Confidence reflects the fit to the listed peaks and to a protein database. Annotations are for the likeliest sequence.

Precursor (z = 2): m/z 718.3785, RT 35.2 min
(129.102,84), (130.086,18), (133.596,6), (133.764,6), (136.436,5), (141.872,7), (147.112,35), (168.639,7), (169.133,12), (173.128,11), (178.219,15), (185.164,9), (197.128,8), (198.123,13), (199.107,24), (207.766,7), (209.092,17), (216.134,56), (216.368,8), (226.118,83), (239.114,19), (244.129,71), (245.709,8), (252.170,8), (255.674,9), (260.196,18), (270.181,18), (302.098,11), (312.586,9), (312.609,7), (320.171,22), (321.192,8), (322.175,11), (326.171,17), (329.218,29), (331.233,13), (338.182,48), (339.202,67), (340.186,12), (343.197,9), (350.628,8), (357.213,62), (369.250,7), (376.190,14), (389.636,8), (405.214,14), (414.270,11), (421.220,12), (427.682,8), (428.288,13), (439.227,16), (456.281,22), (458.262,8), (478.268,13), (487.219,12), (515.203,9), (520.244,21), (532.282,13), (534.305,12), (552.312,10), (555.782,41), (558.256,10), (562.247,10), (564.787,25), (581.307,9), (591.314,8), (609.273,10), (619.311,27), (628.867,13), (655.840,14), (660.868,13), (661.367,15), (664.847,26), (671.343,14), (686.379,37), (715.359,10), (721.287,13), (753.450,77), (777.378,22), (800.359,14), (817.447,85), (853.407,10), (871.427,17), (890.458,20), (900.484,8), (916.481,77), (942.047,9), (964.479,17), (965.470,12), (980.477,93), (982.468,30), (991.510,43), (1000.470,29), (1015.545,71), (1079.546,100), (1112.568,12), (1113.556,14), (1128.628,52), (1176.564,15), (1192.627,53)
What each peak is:
147.112	y1 +K
260.196	y2 +I
331.233	y3 +A
478.268	y4 +M(+15.99)
817.447	y7 +PLE
980.477	y8 +M(+31.99)
1079.546	y9 +V
1192.627	y10 +L
660.868	y11^2+ +K
244.129	b2 +DK
357.213	b3 +L
456.281	b4 +V
619.311	b5 +M(+31.99)
1176.564	b10
129.102	y1-H2O
130.086	y1-NH3
414.270	y4-CH4SO
753.450	y7-CH4SO
916.481	y8-CH4SO
1015.545	y9-CH4SO
1128.628	y10-CH4SO
628.867	y11-CH4SO^2+
226.118	b2-H2O
339.202	b3-H2O
340.186	b3-NH3
1112.568	b10-CH4SO
216.134	a2
329.218	a3
428.288	a4
591.314	a5
686.379	p-CH4SO^2+
376.190	int LVM(+31.99)
487.219	int PLEM(+15.99)
558.256	int PLEM(+15.99)A
671.343	int PLEM(+15.99)AI
661.367	y11^2+ 13C
Ranking:
  DKLVM(+31.99)PLEM(+15.99)AIK - probable
Modifications: dioxidation on M5 and oxidation on M9
Molecular formula: C62H110N14O20S2
Monoisotopic mass: 1434.7462 Da
Precursor mass error: -2.6 ppm
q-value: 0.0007
Order not shown by the fragments: P6-E8

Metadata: Organism(s): Flavobacterium johnsoniae UW101. The sample: strain: UW101; extract: SDS-PAGE gel bands, trypsin digest. Digested with trypsin. Data acquired on Orbitrap Fusion Lumos.